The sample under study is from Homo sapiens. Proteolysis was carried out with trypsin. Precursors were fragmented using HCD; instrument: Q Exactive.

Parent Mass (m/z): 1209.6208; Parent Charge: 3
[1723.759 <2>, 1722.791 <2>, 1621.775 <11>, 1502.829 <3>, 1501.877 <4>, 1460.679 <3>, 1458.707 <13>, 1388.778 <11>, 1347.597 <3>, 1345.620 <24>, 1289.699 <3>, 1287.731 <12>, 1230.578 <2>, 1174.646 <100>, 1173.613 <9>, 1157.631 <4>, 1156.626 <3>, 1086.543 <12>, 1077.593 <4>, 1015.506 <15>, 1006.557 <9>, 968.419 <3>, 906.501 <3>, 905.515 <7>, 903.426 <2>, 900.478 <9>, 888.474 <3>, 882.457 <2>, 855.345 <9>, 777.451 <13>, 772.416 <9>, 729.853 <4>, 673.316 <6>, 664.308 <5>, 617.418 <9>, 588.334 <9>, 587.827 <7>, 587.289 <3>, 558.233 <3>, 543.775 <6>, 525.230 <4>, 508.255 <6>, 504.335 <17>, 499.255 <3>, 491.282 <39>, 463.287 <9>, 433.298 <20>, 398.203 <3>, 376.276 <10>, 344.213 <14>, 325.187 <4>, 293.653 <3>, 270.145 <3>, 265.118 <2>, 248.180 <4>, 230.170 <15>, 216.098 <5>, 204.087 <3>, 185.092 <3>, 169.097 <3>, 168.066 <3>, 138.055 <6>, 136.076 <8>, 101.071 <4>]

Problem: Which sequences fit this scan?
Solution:
  [TMT6plex]-NFPPSQDASGDLYTTSSQLTLPATQC[Carbamidomethyl]LAGK[TMT6plex] (prob. 99%)

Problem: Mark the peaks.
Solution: y1 at 376.276 | y2 at 433.298 | y3 at 504.335 | y4 at 617.418 | y5 at 777.451 | y6 at 905.515 | y7 at 1006.557 | y8 at 1077.593 | y9 at 1174.646 | y9++ at 587.827 | y10 at 1287.731 | y11 at 1388.778 | b1 at 344.213 | b2 at 491.282 | b3 at 588.334 | b5 at 772.416 | b6 at 900.478 | b7 at 1015.506 | b8 at 1086.543 | b11 at 1345.620 | b12 at 1458.707 | b13 at 1621.775 | y6-NH3 at 888.474 | y9-H2O at 1156.626 | a2 at 463.287 | internal PA at 169.097 | internal PS at 185.092 | internal SQ at 216.098 | internal YT at 265.118 | internal PAT at 270.145 | internal PATQ at 398.203 | internal PPSQD at 525.230 | internal PATQC[Carbamidomethyl] at 558.233 | immonium Q at 101.071 | immonium Y at 136.076 | cleaved tag at 230.170 | y9-H2O iso1 at 1157.631

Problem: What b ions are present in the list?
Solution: b1, b2, b3, b5, b6, b7, b8, b11, b12 and b13.

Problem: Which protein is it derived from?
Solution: Immunoglobulin heavy constant alpha 1 (IGHA1, P01876), residues 52 to 81.

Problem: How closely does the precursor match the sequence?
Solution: Calculated m/z: 1209.6186; error: +1.8 ppm.

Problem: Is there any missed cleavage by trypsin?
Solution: There are none.